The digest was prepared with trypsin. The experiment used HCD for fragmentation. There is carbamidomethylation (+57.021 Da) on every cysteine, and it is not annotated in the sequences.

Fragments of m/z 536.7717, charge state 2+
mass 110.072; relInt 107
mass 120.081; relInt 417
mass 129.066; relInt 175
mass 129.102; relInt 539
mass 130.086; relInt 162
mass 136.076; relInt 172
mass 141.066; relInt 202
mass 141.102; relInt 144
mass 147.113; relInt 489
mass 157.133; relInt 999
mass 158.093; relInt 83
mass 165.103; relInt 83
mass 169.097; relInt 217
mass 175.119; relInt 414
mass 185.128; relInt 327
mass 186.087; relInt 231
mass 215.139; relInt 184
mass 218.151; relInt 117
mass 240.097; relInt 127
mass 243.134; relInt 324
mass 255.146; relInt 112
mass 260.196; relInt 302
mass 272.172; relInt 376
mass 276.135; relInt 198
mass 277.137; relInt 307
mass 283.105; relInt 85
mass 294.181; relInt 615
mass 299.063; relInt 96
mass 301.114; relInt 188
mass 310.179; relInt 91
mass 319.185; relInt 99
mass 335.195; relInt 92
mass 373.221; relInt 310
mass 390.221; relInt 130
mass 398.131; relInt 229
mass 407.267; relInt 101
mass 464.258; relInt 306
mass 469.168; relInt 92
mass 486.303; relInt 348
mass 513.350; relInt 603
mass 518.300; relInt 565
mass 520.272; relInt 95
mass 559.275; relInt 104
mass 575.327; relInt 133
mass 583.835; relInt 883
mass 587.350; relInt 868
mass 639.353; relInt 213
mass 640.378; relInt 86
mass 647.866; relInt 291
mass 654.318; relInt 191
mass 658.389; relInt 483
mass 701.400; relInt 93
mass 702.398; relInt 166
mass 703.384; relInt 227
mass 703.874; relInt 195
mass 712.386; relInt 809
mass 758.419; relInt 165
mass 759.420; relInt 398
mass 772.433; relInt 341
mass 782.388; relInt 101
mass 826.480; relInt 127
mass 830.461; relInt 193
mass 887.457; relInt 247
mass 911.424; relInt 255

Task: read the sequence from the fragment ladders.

Precursor m/z = 536.7717, charge = 2+, neutral mass = 1071.529 Da.

Start at 19.018 (water plus a proton) and follow the y series from the C-terminus:
y1 175.119: +156.101 = R
y2 272.172: +97.053 = P
y3 373.221: +101.049 = T
y4 486.303: +113.082 = L/I
y5 587.350: +101.047 = T
y6 658.389: +71.039 = A
y7 772.433: +114.044 = N
y8 887.457: +115.024 = D
From the final y ion to the whole peptide (MH+): 185.08 = a gap that fits A + N, or G + Q (order open)

b series (read from the N-terminus; start 1.007, a proton):
b? 186.087: +185.080 = a gap that fits A + N, or G + Q (order open)
b? 301.114: +115.027 = D

These steps get as far as [185.080 Da]DNATLTPR, leaving the gaps open. L is written for L/I.

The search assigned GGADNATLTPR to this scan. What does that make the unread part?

185.080 Da is GGA, whose residues add up to 185.080.
Total: 1071.531 Da calculated, 1071.529 Da from the precursor.

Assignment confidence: 0.99
Annotation:
m/z 587.35: y5
m/z 294.18: y5^2
m/z 658.39: y6
m/z 175.12: y1
m/z 272.17: y2
m/z 486.30: y4
m/z 772.43: y7
m/z 373.22: y3
m/z 887.46: y8
m/z 186.09: b3
m/z 398.13: b5-NH3
m/z 301.11: b4
m/z 255.15: y2-NH3
m/z 469.17: b6-NH3
m/z 640.38: y6-H2O
m/z 283.11: b4-H2O
m/z 158.09: a3